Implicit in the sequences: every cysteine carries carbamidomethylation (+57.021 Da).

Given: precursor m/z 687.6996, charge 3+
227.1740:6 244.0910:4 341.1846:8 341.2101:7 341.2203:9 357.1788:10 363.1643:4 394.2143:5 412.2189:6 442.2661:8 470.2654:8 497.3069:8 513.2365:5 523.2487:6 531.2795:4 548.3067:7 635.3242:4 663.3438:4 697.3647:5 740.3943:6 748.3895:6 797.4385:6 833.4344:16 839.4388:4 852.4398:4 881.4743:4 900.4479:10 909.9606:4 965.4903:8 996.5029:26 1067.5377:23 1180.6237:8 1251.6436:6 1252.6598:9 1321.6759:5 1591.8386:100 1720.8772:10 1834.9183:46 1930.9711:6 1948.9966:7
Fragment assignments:
* 548.3067 = y(5)
* 663.3438 = y(6)
* 833.4344 = y(8)
* 996.5029 = y(9)
* 1067.5377 = y(10)
* 1180.6237 = y(11)
* 1251.6436 = y(12)
* 697.3647 = y(14)^2+
* 1591.8386 = y(16)
* 1720.8772 = y(17)
* 1834.9183 = y(18)
* 227.1740 = b(2)
* 341.2203 = b(3)
* 470.2654 = b(4)
* 881.4743 = b(9)
* 531.2795 = y(5)-NH3
* 852.4398 = y(17)-NH3^2+
* 1930.9711 = y(19)-NH3
* 965.4903 = y(19)-H2O^2+
* 442.2661 = a(4)
* 244.0910 = NE internal
* 341.1846 = PTAA internal
* 357.1788 = INE internal
* 412.2189 = PTAAA internal
Peptide call: IINEPTAAALAYGLDKSEGK
Probability correct: 99%
Next best: none found
Modifications: none; Formula: C91H149N23O31; Monoisotopic mass: 2060.0790 Da; Matched intensity: 77%; Cleavages seen: 11 of 19; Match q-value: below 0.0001; From protein: Chaperone protein DnaK (dnaK, Q57AD7); Residues: 168-187; Taxon: Brucella abortus

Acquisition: Taxon: Brucella abortus. Experimental condition: material: cell lysate; extract: Strep-tag affinity pull-down of MpcA (MagStrep XT beads). The digestion used trypsin. Tandem mass spectra were obtained on timsTOF Pro.